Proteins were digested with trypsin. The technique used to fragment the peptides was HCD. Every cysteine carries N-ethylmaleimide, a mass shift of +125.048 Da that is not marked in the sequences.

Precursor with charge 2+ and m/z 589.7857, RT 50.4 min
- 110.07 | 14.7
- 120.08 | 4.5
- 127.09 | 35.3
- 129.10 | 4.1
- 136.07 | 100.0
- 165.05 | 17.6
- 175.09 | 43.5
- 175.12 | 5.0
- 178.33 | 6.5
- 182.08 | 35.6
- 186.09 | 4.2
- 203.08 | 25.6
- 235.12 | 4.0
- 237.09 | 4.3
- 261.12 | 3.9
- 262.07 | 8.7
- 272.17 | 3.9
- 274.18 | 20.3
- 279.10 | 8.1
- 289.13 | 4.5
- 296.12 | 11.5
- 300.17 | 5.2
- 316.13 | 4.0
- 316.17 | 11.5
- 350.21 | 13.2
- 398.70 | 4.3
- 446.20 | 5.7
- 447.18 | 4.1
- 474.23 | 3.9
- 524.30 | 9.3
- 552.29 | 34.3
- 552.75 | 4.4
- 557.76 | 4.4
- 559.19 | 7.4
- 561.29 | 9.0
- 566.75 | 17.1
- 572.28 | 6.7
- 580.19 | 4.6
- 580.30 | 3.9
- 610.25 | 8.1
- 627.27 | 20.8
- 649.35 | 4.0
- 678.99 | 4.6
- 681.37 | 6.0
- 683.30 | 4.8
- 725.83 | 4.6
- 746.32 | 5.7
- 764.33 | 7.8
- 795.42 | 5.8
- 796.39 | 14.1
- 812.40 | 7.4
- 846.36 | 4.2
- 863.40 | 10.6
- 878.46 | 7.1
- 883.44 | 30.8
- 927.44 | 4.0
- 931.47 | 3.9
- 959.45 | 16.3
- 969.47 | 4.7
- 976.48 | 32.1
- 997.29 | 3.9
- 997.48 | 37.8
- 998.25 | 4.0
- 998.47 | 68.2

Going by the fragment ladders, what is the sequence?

The 2+ precursor at m/z 589.7857 corresponds to a neutral mass of 1177.557 Da.

Series: y; read from: C-terminus; start: water plus a proton (19.018):
y1 182.08: +163.06 = Y
y2 296.12: +114.04 = N
y? 627.27: +331.15 = unidentified residues
y? 764.33: +137.06 = H
y? 863.40: +99.07 = V
y? 976.48: +113.08 = L/I
Gap from the last y ion to MH+: 202.08 = tentatively A + M, or T + T, order unknown

Reading the b ions from the N-terminus, with a proton (1.007) as the start:
b2 203.08: +202.07 = tentatively A + M, or D + S, order unknown
b3 316.17: +113.09 = L/I
b5 552.29: +236.12 = tentatively H + V, order unknown
b6 649.35: +97.06 = P
b7 812.40: +163.05 = Y
b8 883.44: +71.04 = A
b9 997.48: +114.04 = N
From: last b ion; to: whole peptide (MH+ - H2O); difference: 163.07 = Y

Sequence with mass gaps: (202.07 Da)LVHPYANY. L = Leu or Ile.

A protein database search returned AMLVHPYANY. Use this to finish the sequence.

202.07: AM, 202.078 by calculation
The peptide's calculated mass is 1177.559 Da.

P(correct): 0.99
Fragment annotation: immonium Y (136.07), a2 (175.09), b9 (997.48), y1 (182.08), b5 (552.29), y8 (976.48), b8 (883.44), b2 (203.08), y5 (627.27), y8-NH3 (959.45), immonium H (110.07), int(LVH) (350.21), b3 (316.17), y2 (296.12), y7 (863.40), a5 (524.30), y2-NH3 (279.10), y5-NH3 (610.25), y6 (764.33), b7 (812.40), int(PYAN) (446.20), y7-NH3 (846.36), int(AN) (186.09), int(HP) (235.12), b6 (649.35)